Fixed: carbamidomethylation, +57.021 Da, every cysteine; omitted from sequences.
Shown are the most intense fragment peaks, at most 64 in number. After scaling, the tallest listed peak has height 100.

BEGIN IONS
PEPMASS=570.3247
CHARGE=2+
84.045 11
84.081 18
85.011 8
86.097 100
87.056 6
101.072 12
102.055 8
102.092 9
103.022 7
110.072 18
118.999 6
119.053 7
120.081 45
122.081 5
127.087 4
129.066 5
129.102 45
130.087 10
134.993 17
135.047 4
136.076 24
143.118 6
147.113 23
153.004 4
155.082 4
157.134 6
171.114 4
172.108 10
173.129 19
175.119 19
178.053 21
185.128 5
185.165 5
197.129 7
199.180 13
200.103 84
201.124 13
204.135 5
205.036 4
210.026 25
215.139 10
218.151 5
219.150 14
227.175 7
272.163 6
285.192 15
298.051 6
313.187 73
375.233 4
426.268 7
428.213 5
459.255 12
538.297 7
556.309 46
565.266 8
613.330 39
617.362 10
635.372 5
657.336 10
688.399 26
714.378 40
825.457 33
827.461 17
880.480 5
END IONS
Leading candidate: (carb)-GVLLTGPPGTGK 85%; alternatively anything else 15%
Chemical formula: C50H86N14O16; Theoretical neutral mass: 1138.6346 Da; Precursor error: +0.2 ppm; Cleavages seen: 8 of 11; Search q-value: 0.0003
Annotation:
- y1, 147.113
- y2, 204.135
- y5, 459.255
- y6, 556.309
- y7, 613.330
- y8, 714.378
- y9, 827.461
- b2, 200.103
- b3, 313.187
- b4, 426.268
- y1-18, 129.102
- y1-17, 130.087
- y6-18, 538.297
- a2, 172.108
- a3, 285.192
- int GP-28, 127.087
- int GP, 155.082
- int LT-18, 197.129
- int LL-28, 199.180
- int LT, 215.139
- int LL, 227.175
- immonium K-17, 84.081
- immonium L/I, 86.097

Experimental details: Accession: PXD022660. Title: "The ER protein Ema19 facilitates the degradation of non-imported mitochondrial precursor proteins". Organisms in this study: Chlamydomonas reinhardtii and Saccharomyces cerevisiae. Sample details: material: cell lysate; medium: full medium with 2% glucose; extract: GFP-Trap co-immunoprecipitation, on-bead tryptic digest. Digestion was done with trypsin. Source instrument: Q Exactive HF. Fragment peaks have been charge-reduced to 1+ wherever their charge could be determined.